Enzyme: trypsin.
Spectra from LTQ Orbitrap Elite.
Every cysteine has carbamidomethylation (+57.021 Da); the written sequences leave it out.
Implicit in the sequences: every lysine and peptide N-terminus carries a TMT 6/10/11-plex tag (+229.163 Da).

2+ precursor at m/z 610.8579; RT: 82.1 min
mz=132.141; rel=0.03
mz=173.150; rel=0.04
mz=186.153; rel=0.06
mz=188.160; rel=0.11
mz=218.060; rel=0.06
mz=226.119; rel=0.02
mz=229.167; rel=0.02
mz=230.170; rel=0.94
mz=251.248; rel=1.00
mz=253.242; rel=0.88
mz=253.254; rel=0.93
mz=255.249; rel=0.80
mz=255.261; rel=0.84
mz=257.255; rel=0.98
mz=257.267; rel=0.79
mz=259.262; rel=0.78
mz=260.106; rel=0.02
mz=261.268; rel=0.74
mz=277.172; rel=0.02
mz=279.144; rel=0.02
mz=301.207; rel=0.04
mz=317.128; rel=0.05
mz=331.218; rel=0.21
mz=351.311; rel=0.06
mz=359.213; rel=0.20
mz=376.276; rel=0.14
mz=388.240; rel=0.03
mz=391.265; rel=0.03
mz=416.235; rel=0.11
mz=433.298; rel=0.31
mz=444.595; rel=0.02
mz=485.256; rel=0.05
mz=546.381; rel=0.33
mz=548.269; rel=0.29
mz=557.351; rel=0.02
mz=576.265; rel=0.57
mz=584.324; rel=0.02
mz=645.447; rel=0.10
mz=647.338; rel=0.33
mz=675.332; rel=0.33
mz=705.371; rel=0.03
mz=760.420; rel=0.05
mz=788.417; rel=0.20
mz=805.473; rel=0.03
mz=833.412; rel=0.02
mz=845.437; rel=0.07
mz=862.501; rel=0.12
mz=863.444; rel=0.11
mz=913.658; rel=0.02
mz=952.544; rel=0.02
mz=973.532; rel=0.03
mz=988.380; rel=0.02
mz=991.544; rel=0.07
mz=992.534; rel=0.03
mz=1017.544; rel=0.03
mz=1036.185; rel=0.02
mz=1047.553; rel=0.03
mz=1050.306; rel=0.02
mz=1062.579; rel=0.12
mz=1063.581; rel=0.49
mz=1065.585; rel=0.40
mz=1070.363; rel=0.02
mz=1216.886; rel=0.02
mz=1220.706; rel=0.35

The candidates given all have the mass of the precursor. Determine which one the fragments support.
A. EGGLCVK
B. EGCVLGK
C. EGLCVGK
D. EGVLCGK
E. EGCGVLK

Candidate B. b and y ion matches: 6 for A, 12 for B, 8 for C, 8 for D and 8 for E.

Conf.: confident, 99%
Peak labels: 230.17 = intact tag, 576.27 = b3, 1220.71 = p, 647.34 = a4, 675.33 = b4, 546.38 = y3, 433.30 = y2, 548.27 = a3, 331.22 = a1, 788.42 = b5, 359.21 = b1, 376.28 = y1, 862.50 = y6, 416.24 = b2, 645.45 = y4, 845.44 = b6, 760.42 = a5, 317.13 = internal GCV, 805.47 = y5, 388.24 = a2